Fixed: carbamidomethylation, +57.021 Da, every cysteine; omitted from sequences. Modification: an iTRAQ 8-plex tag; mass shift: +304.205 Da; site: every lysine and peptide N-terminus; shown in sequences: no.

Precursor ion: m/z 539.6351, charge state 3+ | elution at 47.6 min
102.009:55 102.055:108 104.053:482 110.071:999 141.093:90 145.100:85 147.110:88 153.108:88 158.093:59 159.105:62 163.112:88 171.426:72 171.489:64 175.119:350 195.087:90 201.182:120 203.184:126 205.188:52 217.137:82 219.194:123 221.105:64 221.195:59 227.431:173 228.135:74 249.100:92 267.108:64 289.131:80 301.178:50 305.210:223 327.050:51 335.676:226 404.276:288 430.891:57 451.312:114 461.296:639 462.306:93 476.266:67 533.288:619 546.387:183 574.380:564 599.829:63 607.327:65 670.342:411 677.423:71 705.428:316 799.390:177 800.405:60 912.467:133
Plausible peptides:
#1 VGLMLEHGGLMR	99%
Mods: only the fixed ones
Calculated monoisotopic mass: 1615.8845 Da
Precursor error: -0.6 ppm
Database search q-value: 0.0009
Neutral mass: 1615.883 Da
Residues the ladder does not order: L10-M11
Peak annotations:
175.119: y1
476.266: y4
533.288: y5
670.342: y6
335.676: y6²⁺
799.390: y7
912.467: y8
404.276: b1
461.296: b2
574.380: b3
705.428: b4
599.829: b9²⁺
158.093: y1-NH3
289.131: y2-NH3
546.387: a3
195.087: HG internal
228.135: GGL internal
267.108: EH internal
102.055: immonium E
104.053: immonium M
110.071: immonium H
305.210: cleaved tag

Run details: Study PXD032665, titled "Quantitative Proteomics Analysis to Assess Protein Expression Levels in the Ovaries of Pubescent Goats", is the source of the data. The sample material stems from Capra hircus. Sample conditions: strain: Anhui white goat; material: ovary; itraq mix: prepubertal and pubertal ovaries. Digestion: trypsin. Measurements were performed with Q Exactive HF as the instrument.